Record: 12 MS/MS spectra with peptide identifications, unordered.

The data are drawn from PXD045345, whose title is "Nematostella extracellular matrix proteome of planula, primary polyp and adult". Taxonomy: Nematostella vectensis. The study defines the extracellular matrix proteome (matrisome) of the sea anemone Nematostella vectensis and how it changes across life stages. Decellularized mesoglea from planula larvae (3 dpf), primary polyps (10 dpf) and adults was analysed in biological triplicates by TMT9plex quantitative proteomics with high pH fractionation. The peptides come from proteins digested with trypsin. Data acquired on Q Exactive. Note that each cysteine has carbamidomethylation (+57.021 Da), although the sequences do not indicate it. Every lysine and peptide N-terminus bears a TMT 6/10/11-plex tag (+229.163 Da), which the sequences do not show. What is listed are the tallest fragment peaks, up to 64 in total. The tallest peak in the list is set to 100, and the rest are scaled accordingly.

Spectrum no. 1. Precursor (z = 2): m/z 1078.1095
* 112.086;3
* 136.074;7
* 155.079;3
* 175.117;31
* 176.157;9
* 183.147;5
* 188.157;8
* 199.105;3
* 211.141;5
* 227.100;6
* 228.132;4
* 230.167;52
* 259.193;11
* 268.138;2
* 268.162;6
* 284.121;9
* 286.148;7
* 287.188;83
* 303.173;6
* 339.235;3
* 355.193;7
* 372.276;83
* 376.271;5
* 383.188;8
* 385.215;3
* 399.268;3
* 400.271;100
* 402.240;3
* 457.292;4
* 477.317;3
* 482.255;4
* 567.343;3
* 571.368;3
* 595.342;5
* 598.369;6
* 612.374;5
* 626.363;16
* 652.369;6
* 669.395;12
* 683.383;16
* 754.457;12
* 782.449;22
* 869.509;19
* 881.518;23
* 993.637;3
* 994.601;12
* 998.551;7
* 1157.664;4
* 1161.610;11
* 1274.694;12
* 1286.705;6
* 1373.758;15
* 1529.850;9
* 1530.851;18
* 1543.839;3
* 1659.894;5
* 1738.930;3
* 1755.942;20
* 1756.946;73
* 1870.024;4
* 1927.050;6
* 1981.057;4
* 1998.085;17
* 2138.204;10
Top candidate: GLPEGVVLYESLGPLVQR (99%)
Theoretical neutral mass: 2154.2251 Da | Share of listed intensity explained: 77% | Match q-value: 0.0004
Peak labels: y1 (175.117) | y2 (303.173) | y3 (402.240) | y5 (612.374) | y6 (669.395) | y8 (869.509) | y9 (998.551) | y10 (1161.610) | y11 (1274.694) | y14 (1529.850) | y16 (1755.942) | b1 (287.188) | b2 (400.271) | b4 (626.363) | b5 (683.383) | b6 (782.449) | b7 (881.518) | b8 (994.601) | b9 (1157.664) | b10 (1286.705) | b13 (1543.839) | y2-17 (286.148) | y3-17 (385.215) | y6-17 (652.369) | y16-17 (1738.930) | a1 (259.193) | a2 (372.276) | a4 (598.369) | a6 (754.457) | GP internal (155.079) | LP-28 internal (183.147) | PE-28 internal (199.105) | LP internal (211.141) | PE internal (227.100) | VQ internal (228.132) | LGP internal (268.162) | PEG internal (284.121) | SLGP internal (355.193) | PEGV internal (383.188) | PEGVV internal (482.255) | immonium R-17 (112.086) | immonium Y (136.074) | tag ion (230.167)

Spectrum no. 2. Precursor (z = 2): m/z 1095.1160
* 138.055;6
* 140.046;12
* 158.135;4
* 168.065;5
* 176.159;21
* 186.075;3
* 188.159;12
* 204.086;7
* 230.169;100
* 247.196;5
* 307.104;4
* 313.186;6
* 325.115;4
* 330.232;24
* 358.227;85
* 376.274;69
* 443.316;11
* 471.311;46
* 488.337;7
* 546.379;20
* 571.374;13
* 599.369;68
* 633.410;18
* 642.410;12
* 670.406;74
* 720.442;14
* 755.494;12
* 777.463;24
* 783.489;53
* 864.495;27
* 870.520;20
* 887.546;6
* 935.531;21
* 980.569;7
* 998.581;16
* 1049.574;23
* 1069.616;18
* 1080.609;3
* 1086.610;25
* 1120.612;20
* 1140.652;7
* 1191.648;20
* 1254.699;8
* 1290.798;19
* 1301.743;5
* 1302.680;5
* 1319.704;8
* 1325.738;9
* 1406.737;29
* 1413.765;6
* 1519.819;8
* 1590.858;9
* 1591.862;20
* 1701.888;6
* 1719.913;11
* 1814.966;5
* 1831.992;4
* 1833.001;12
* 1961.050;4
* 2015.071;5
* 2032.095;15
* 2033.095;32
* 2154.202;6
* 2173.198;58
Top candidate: QLQAISQAANASGSSGLK (99%)
Theoretical neutral mass: 2188.2217 Da | Share of listed intensity explained: 76% | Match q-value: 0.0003
Peak labels: y1 (376.274) | y3 (546.379) | y4 (633.410) | y5 (720.442) | y6 (777.463) | y7 (864.495) | y8 (935.531) | y9 (1049.574) | y10 (1120.612) | y11 (1191.648) | y12 (1319.704) | y13 (1406.737) | y14 (1519.819) | y15 (1590.858) | y17 (1831.992) | b1 (358.227) | b2 (471.311) | b3 (599.369) | b4 (670.406) | b5 (783.489) | b6 (870.520) | b7 (998.581) | b8 (1069.616) | b9 (1140.652) | b10 (1254.699) | b11 (1325.738) | y12-17 (1302.680) | y16-17 (1701.888) | y17-17 (1814.966) | b7-18 (980.569) | a1 (330.232) | a2 (443.316) | a3 (571.374) | a4 (642.410) | a5 (755.494) | precursor-17^2 (1086.610) | LQA internal (313.186) | tag ion (230.169)

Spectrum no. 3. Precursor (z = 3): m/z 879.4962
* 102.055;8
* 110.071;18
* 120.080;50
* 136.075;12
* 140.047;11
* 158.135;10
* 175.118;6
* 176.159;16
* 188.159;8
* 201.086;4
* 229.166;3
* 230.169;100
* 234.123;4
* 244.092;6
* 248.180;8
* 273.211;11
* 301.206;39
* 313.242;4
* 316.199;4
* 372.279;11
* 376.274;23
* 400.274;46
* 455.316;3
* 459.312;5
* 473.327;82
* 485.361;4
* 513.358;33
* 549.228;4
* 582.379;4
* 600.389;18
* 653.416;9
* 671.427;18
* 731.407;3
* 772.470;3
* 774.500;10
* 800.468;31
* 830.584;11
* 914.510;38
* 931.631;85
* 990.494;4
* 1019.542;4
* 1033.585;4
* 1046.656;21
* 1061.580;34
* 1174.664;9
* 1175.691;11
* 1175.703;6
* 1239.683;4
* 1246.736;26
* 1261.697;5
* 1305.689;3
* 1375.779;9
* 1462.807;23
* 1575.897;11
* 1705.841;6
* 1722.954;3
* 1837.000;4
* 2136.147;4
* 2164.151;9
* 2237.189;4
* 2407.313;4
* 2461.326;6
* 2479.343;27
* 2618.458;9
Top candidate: AVISAENFLSEAEDTKPK (99%)
Theoretical neutral mass: 2635.4677 Da | Share of listed intensity explained: 81% | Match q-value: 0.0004
Peak labels: y1 (376.274) | y2 (473.327) | y3 (830.584) | y4 (931.631) | y5 (1046.656) | y6 (1175.703) | y7 (1246.736) | y8 (1375.779) | y9 (1462.807) | y10 (1575.897) | y11 (1722.954) | y12 (1837.000) | y16 (2237.189) | b1 (301.206) | b2 (400.274) | b3 (513.358) | b4 (600.389) | b5 (671.427) | b6 (800.468) | b7 (914.510) | b8 (1061.580) | b9 (1174.664) | b10 (1261.697) | b14 (1705.841) | b16 (2164.151) | y2-18 (455.316) | b4-18 (582.379) | b5-18 (653.416) | a1 (273.211) | a2 (372.279) | a3 (485.361) | a6 (772.470) | a8 (1033.585) | a16 (2136.147) | AE internal (201.086) | EN internal (244.092) | TK internal (459.312) | immonium E (102.055) | immonium F (120.080) | tag ion (230.169)

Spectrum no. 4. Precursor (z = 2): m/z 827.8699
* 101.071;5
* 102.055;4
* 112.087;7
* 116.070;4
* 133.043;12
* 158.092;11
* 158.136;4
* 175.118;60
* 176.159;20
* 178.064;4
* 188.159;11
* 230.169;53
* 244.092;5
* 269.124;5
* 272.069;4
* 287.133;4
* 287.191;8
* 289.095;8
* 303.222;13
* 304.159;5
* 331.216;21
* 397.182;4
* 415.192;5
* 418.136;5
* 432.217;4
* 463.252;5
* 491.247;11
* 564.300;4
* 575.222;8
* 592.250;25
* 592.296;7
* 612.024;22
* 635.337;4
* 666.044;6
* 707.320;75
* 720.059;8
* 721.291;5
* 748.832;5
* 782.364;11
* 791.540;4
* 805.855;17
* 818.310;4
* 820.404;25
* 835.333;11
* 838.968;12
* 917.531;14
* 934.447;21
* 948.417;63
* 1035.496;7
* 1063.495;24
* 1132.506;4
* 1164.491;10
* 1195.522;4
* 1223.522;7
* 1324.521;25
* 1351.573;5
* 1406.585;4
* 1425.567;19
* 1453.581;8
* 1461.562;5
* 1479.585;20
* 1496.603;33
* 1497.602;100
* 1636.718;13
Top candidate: TCTDINECQER (99%)
Theoretical neutral mass: 1653.7290 Da | Share of listed intensity explained: 60% | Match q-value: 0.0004
Peak labels: y1 (175.118) | y2 (304.159) | y3 (432.217) | y4 (592.250) | y5 (721.291) | y6 (835.333) | y7 (948.417) | y9 (1164.491) | y10 (1324.521) | b1 (331.216) | b2 (491.247) | b3 (592.296) | b4 (707.320) | b5 (820.404) | b6 (934.447) | b7 (1063.495) | b8 (1223.522) | b9 (1351.573) | y1-17 (158.092) | y2-17 (287.133) | y3-17 (415.192) | y4-17 (575.222) | y6-17 (818.310) | a1 (303.222) | a2 (463.252) | a3 (564.300) | a7 (1035.496) | a8 (1195.522) | NE internal (244.092) | CQ internal (289.095) | ECQ internal (418.136) | immonium Q (101.071) | immonium E (102.055) | immonium R-17 (112.087) | immonium C(cam) (133.043) | tag ion (230.169)

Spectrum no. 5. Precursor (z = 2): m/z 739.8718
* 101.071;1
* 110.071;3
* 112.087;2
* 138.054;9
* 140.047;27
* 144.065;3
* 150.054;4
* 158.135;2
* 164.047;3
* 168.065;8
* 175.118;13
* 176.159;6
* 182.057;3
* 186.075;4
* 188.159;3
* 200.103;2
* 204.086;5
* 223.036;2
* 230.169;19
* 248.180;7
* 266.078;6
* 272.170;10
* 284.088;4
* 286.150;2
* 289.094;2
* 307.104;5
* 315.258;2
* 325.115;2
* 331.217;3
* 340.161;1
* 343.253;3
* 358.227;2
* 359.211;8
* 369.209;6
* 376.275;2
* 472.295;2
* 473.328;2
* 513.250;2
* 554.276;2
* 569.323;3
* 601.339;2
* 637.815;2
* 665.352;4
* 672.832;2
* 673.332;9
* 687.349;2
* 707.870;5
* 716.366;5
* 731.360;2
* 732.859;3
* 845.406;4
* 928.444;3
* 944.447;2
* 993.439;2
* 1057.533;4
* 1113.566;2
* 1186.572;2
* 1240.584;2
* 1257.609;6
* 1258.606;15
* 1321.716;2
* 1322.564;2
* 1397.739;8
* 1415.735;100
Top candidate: EIEDEM(ox)LAQR (90%)
Theoretical neutral mass: 1477.7285 Da | Share of listed intensity explained: 19% | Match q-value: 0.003
Peak labels: y1 (175.118) | b1 (359.211) | b2 (472.295) | b3 (601.339) | b4 (716.366) | b5 (845.406) | y2-17 (286.150) | b6-64 (928.444) | a1 (331.217) | precursor-64^2 (707.870) | precursor-17^2 (731.360) | immonium Q (101.071) | immonium R-17 (112.087) | tag ion (230.169)

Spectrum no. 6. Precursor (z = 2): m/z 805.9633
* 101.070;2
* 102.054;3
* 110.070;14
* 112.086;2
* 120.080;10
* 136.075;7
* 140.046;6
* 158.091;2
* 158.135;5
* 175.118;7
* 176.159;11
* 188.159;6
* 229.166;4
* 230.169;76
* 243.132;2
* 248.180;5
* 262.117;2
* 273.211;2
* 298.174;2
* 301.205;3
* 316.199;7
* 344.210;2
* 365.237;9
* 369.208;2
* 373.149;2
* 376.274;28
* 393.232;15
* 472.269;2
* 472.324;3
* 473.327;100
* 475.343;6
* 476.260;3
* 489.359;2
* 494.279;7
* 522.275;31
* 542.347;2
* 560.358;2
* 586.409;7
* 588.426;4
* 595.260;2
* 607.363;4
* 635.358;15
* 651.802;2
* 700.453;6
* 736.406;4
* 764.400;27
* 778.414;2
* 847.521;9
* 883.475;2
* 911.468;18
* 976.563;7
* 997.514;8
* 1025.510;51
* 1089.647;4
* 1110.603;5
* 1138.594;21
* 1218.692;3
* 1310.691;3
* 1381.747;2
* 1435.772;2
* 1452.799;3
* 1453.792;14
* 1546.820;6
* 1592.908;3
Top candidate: YEIEFNIPK (99%)
Theoretical neutral mass: 1609.9121 Da | Share of listed intensity explained: 77% | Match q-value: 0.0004
Peak labels: y1 (376.274) | y2 (473.327) | y3 (586.409) | y4 (700.453) | y5 (847.521) | y6 (976.563) | y7 (1089.647) | y8 (1218.692) | b1 (393.232) | b2 (522.275) | b3 (635.358) | b4 (764.400) | b5 (911.468) | b6 (1025.510) | b7 (1138.594) | a1 (365.237) | a2 (494.279) | a3 (607.363) | a4 (736.406) | a5 (883.475) | a6 (997.514) | a7 (1110.603) | EI internal (243.132) | FN internal (262.117) | immonium E (102.054) | immonium F (120.080) | immonium Y (136.075) | tag ion (230.169)

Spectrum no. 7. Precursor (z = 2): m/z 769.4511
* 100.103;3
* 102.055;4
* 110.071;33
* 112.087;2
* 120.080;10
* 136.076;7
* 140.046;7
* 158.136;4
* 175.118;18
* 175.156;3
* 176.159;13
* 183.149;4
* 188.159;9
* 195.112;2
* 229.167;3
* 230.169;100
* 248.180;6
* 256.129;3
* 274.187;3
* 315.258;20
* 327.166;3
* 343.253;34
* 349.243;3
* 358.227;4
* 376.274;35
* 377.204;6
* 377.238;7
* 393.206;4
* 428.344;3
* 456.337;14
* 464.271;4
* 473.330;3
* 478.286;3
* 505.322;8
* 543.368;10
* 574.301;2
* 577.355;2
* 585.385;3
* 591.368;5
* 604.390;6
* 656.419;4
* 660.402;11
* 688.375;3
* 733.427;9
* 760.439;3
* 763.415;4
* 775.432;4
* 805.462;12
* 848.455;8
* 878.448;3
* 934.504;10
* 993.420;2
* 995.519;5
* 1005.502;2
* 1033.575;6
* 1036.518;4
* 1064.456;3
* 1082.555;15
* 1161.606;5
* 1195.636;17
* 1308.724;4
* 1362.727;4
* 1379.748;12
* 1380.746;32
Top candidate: IISFDEVEK (99%)
Theoretical neutral mass: 1536.8805 Da | Share of listed intensity explained: 54% | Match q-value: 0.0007
Peak labels: y1 (376.274) | y3 (604.390) | y4 (733.427) | y5 (848.455) | y6 (995.519) | y7 (1082.555) | y8 (1195.636) | b1 (343.253) | b2 (456.337) | b3 (543.368) | b5 (805.462) | b6 (934.504) | b7 (1033.575) | a1 (315.258) | a2 (428.344) | precursor-18^2 (760.439) | immonium E (102.055) | immonium F (120.080) | tag ion (230.169)

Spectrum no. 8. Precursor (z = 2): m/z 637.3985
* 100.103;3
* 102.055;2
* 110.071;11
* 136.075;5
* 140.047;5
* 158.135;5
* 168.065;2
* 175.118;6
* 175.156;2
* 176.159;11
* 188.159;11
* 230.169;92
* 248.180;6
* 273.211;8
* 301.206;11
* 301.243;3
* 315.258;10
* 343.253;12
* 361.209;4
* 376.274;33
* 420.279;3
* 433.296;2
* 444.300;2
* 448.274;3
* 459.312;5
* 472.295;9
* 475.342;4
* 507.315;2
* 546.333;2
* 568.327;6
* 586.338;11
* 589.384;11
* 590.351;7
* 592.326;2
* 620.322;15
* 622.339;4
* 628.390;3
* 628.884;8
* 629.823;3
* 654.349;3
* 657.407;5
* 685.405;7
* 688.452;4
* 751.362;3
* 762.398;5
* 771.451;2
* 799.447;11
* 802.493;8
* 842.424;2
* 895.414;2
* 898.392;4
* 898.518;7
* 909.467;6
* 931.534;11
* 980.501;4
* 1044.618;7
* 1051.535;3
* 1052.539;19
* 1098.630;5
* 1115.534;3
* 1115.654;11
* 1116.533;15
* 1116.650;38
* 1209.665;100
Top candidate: LENVNVK (99%)
Theoretical neutral mass: 1272.7807 Da | Share of listed intensity explained: 41% | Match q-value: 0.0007
Peak labels: y1 (376.274) | y2 (475.342) | y3 (589.384) | y4 (688.452) | y5 (802.493) | y6 (931.534) | b1 (343.253) | b2 (472.295) | b3 (586.338) | b4 (685.405) | b5 (799.447) | b6 (898.518) | b3-18 (568.327) | a1 (315.258) | a2 (444.300) | a4 (657.407) | a5 (771.451) | precursor-18^2 (628.390) | precursor-17^2 (628.884) | immonium E (102.055) | tag ion (230.169)

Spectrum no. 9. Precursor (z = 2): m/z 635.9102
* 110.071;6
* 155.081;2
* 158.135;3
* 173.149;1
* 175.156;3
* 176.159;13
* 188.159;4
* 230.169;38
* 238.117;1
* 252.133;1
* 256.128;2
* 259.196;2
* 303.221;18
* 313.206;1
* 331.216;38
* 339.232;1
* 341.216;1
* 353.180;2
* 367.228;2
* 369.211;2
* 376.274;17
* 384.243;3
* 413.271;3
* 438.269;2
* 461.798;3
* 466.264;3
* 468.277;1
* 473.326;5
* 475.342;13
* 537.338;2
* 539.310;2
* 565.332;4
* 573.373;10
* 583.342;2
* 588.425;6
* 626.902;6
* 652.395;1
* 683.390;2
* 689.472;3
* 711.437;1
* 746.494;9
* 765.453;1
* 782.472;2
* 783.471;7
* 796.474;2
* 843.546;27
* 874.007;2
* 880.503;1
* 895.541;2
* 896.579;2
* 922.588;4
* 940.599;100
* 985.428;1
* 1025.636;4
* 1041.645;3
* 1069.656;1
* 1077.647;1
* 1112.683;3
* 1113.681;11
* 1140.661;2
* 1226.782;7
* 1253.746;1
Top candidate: TPPGTIVK (90%); or TPPGTLVK (5%)
Theoretical neutral mass: 1269.8062 Da | Share of listed intensity explained: 73% | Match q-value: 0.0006
Peak labels (top candidate): y1 (376.274) | y2 (475.342) | y3 (588.425) | y4 (689.472) | y5 (746.494) | y6 (843.546) | y7 (940.599) | b1 (331.216) | b5 (683.390) | b6 (796.474) | b7 (895.541) | y6-18^2 (413.271) | y7-18 (922.588) | y7-18^2 (461.798) | a1 (303.221) | precursor-18^2 (626.902) | PG internal (155.081) | PGT-18 internal (238.117) | PPG internal (252.133) | PGT internal (256.128) | PPGT internal (353.180) | PGTI internal (369.211) | PPGTI internal (466.264) | PGTIV internal (468.277) | PPGTIV internal (565.332) | tag ion (230.169)

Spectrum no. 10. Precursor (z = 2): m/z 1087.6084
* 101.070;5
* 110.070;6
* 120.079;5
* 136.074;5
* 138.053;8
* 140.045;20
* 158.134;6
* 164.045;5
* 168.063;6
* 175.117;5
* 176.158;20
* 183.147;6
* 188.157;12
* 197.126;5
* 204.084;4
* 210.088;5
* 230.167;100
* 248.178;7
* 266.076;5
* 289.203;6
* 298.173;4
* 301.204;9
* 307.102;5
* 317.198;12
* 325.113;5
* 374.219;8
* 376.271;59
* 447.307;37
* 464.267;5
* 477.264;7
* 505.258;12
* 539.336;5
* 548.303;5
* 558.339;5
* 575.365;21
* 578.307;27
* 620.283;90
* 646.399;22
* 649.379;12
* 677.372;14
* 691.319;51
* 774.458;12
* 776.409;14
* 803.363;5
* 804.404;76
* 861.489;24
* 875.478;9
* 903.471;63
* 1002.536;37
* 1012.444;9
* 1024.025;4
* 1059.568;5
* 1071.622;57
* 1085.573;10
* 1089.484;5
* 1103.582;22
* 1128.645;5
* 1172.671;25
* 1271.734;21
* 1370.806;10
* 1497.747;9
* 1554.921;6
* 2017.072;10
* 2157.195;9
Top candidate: SGMDALVVTPISQAQAK (99%)
Theoretical neutral mass: 2173.2182 Da | Share of listed intensity explained: 75% | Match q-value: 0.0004
Peak labels: y1 (376.271) | y2 (447.307) | y3 (575.365) | y4 (646.399) | y5 (774.458) | y6 (861.489) | y8 (1071.622) | y9 (1172.671) | y10 (1271.734) | y11 (1370.806) | y13 (1554.921) | b1 (317.198) | b2 (374.219) | b3 (505.258) | b4 (620.283) | b5 (691.319) | b6 (804.404) | b7 (903.471) | b8 (1002.536) | b9 (1103.582) | y3-17 (558.339) | b9-18 (1085.573) | a1 (289.203) | a3 (477.264) | a6 (776.409) | a7 (875.478) | VTP internal (298.173) | immonium Q (101.070) | tag ion (230.167)

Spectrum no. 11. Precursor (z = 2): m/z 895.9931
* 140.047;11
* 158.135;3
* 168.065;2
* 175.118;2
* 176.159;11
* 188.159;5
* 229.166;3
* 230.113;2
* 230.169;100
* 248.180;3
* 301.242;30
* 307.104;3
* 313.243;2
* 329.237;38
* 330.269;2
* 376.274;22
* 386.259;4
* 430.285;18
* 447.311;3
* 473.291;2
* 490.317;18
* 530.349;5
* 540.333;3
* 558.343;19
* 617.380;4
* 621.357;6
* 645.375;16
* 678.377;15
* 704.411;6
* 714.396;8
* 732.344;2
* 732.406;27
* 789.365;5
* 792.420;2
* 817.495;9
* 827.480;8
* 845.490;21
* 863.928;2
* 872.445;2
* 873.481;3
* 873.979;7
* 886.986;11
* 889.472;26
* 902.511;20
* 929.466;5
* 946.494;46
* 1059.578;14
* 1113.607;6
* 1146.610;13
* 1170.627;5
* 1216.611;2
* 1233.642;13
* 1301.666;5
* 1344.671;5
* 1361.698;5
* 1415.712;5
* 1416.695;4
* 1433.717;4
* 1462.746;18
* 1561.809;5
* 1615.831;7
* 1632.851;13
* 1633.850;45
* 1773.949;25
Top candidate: VTQSSLGPNGMNK (99%)
Theoretical neutral mass: 1789.9762 Da | Share of listed intensity explained: 77% | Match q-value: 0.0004
Peak labels: y1 (376.274) | y2 (490.317) | y3 (621.357) | y4 (678.377) | y5 (792.420) | y6 (889.472) | y7 (946.494) | y8 (1059.578) | y9 (1146.610) | y10 (1233.642) | y11 (1361.698) | y12 (1462.746) | b1 (329.237) | b2 (430.285) | b3 (558.343) | b4 (645.375) | b5 (732.406) | b6 (845.490) | b7 (902.511) | b9 (1113.607) | b10 (1170.627) | b11 (1301.666) | b12 (1415.712) | y2-17 (473.291) | y6-17 (872.445) | y7-17 (929.466) | y10-17 (1216.611) | y11-17 (1344.671) | b3-18 (540.333) | b5-18 (714.396) | b6-18 (827.480) | a1 (301.242) | a3 (530.349) | a4 (617.380) | a5 (704.411) | a6 (817.495) | precursor-18^2 (886.986) | TQ internal (230.113) | tag ion (230.169)

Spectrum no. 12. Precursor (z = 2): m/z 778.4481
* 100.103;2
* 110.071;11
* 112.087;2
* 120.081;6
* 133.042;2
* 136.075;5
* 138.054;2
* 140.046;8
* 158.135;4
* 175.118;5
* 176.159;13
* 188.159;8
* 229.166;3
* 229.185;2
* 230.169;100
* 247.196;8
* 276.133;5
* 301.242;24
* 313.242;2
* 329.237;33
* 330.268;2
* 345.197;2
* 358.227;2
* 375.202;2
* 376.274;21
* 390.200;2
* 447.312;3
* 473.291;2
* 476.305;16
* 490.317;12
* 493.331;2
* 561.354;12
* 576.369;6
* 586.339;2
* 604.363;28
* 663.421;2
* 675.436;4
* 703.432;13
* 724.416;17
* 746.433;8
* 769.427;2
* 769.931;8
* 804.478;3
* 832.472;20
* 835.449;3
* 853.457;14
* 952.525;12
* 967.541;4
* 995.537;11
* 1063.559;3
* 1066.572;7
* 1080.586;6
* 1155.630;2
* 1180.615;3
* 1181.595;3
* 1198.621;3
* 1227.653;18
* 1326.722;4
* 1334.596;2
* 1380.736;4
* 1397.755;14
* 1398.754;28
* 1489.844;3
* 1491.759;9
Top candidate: VFQVEYANK (99%)
Theoretical neutral mass: 1554.8812 Da | Share of listed intensity explained: 71% | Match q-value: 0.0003
Peak labels: y1 (376.274) | y2 (490.317) | y3 (561.354) | y4 (724.416) | y5 (853.457) | y6 (952.525) | y7 (1080.586) | y8 (1227.653) | b1 (329.237) | b2 (476.305) | b3 (604.363) | b4 (703.432) | b5 (832.472) | b6 (995.537) | b7 (1066.572) | b8 (1180.615) | y2-17 (473.291) | y5-18 (835.449) | y7-17 (1063.559) | a1 (301.242) | a3 (576.369) | a4 (675.436) | a5 (804.478) | a6 (967.541) | precursor-17^2 (769.931) | FQ internal (276.133) | FQV internal (375.202) | immonium F (120.081) | immonium Y (136.075) | tag ion (230.169)